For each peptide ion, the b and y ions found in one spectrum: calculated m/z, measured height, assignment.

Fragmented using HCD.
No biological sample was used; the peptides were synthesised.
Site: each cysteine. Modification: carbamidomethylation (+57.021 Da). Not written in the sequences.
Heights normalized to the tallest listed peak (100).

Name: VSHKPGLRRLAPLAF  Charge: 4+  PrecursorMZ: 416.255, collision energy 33
166.086 100 y1
187.108 7 b2
237.123 10 y2
324.167 5 b3
344.546 1 b9(3+)
394.245 1 y7(2+)
405.919 12 b11(3+)
438.264 24 b8(2+)
438.270 24 b12(3+)
452.262 3 b4
475.965 42 b13(3+)
492.637 3 y13(3+)
499.644 15 b14(3+)
516.315 2 b9(2+)
521.647 5 y14(3+)
605.875 8 y11(2+)
608.375 5 b11(2+)
656.902 5 b12(2+)
669.922 7 y12(2+)
713.444 21 b13(2+)

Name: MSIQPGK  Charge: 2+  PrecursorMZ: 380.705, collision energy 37
147.113 17 y1
204.134 32 y2
219.080 6 b2
301.187 100 y3
332.164 1 b3
429.246 2 y4
542.330 1 y5
629.362 3 y6

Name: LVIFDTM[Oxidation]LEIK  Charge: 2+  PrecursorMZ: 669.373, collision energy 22
147.113 8 y1
213.160 86 b2
260.197 8 y2
326.244 31 b3
389.239 2 y3
473.312 6 b4
502.324 3 y4
506.755 3 y8(2+)
563.297 100 y9(2+)
588.339 4 b5
612.831 4 y10(2+)
649.359 4 y5
750.407 10 y6
836.422 3 b7
865.434 42 y7
949.506 3 b8
1012.502 91 y8
1078.549 8 b9
1125.586 98 y9
1191.633 6 b10
1224.654 4 y10

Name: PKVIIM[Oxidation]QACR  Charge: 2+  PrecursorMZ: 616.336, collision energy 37
175.119 21 y1
226.155 100 b2
325.223 73 b3
335.150 7 y2
406.187 7 y3
438.307 13 b4
534.245 18 y4
551.392 3 b5
567.810 12 y9(2+)
681.281 26 y5
794.365 38 y6
907.449 46 y7
1006.517 36 y8
1134.612 4 y9

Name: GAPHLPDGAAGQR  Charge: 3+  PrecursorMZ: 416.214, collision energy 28
129.066 19 b2
175.119 9 y1
216.122 16 y4(2+)
226.119 2 b3
251.640 4 y5(2+)
303.178 8 y2
360.199 76 y3
363.178 5 b4
373.185 7 b8(2+)
386.191 8 y8(2+)
408.704 6 b9(2+)
431.236 100 y4
476.262 18 b5
502.273 14 y5
511.262 5 y10(2+)
559.295 19 y6
559.789 27 y11(2+)
674.322 8 y7
688.341 11 b7
745.363 21 b8
771.374 26 y8
816.400 14 b9
884.458 11 y9

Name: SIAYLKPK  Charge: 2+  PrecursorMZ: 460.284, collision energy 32
147.113 38 y1
201.123 96 b2
244.166 33 y2
272.160 15 b3
360.226 8 y6(2+)
372.261 7 y3
416.768 6 y7(2+)
485.345 18 y4
648.408 26 y5
719.445 100 y6

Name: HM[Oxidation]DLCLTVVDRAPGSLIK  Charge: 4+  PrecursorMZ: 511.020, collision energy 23
147.113 8 y1
187.144 1 y3(2+)
257.110 2 b4(2+)
260.197 4 y2
337.125 10 b5(2+)
352.545 1 y10(3+)
385.568 4 y11(3+)
393.667 2 b6(2+)
400.129 4 b3
419.250 2 y12(3+)
421.266 2 y8(2+)
444.191 17 b7(2+)
456.945 1 y13(3+)
478.780 12 y9(2+)
510.289 2 y14(3+)
513.213 17 b4
528.314 83 y10(2+)
577.848 71 y11(2+)
628.372 100 y12(2+)
673.243 36 b5
684.914 27 y13(2+)
685.424 22 y7
764.929 5 y14(2+)
786.327 15 b6
887.375 4 b7

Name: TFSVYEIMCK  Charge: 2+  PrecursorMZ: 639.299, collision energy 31
147.113 9 y1
249.123 45 b2
307.143 37 y2
336.155 17 b3
422.191 1 y6(2+)
438.184 37 y3
551.268 21 y4
680.311 21 y5
843.374 72 y6
942.442 21 y7
1029.474 100 y8
1176.543 2 y9

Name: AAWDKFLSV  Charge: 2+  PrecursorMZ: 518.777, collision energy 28
118.086 44 y1
143.081 51 b2
205.118 100 y2
318.202 3 y3
329.161 9 b3
444.188 10 b4
447.740 40 y7(2+)
460.237 2 b8(2+)
465.271 5 y4
483.258 4 y8(2+)
572.283 10 b5
593.366 25 y5
708.393 87 y6
719.351 34 b6
832.435 49 b7
894.472 91 y7
919.467 25 b8
965.509 8 y8

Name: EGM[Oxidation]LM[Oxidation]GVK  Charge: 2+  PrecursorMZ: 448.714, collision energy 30
147.113 100 y1
187.071 13 b2
246.181 14 y2
303.203 67 y3
334.107 9 b3
384.193 9 y7(2+)
450.238 57 y4
563.322 62 y5
710.358 13 y6
767.379 11 y7